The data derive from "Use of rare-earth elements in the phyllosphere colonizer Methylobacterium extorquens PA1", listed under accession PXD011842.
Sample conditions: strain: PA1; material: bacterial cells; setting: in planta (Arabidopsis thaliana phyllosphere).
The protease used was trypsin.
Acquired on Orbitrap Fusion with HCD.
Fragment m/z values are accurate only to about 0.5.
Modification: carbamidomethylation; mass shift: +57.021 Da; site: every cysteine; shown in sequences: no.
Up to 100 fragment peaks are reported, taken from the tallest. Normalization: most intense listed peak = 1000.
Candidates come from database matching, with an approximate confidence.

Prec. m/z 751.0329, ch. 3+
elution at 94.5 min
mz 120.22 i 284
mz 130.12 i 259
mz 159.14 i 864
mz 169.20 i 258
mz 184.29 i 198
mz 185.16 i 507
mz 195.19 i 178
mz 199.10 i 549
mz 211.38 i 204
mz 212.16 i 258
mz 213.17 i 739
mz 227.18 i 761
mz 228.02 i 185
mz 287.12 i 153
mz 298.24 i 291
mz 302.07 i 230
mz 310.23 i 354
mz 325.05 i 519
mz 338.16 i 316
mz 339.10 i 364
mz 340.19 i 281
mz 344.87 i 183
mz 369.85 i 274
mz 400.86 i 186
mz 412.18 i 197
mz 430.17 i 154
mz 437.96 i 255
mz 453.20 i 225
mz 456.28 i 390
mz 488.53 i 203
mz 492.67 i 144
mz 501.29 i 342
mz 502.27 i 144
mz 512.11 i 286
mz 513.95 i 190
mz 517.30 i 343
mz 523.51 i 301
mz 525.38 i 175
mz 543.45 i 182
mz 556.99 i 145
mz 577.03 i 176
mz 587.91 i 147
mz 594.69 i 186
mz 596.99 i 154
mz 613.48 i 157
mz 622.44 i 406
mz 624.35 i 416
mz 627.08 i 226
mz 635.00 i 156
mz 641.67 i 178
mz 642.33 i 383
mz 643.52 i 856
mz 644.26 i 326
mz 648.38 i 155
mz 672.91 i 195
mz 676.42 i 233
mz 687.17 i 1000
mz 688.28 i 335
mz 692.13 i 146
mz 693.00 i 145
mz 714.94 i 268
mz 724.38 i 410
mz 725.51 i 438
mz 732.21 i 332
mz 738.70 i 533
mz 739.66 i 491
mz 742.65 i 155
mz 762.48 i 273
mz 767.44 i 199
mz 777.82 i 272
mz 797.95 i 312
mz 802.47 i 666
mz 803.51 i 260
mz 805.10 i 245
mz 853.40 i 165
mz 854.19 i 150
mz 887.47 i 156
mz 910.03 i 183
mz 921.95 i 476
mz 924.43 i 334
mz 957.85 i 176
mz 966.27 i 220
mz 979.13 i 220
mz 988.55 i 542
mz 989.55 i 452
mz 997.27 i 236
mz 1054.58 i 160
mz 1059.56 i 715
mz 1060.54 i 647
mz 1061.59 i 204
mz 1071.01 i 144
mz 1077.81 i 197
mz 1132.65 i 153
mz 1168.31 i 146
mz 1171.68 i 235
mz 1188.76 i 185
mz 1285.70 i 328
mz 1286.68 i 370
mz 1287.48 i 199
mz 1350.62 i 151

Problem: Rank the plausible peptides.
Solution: VLGSVGEPINPEAWDWYYR (0.99)

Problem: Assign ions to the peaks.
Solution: 159.14 immonium W, 185.16 a2, 195.19 b2-H2O, 213.17 b2, 338.16 y2, 456.28 b5, 501.29 y3, 502.27 y3 13C, 523.51 b11-H2O^2, 587.91 b12-H2O^2, 596.99 b12^2, 642.33 b7, 643.52 y9^2, 687.17 y4, 688.28 y4 13C, 725.51 b14^2, 802.47 y5, 803.51 y5 13C, 957.85 b17^2, 988.55 y6, 1059.56 y7, 1285.70 y9

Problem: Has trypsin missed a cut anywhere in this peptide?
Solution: No site was missed.

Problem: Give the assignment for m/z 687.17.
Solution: That peak, m/z 687.17, is y4: the last 4 residues (WYYR), charge 1+.

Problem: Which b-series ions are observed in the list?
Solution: b2, b5, b7, b12, b14 and b17.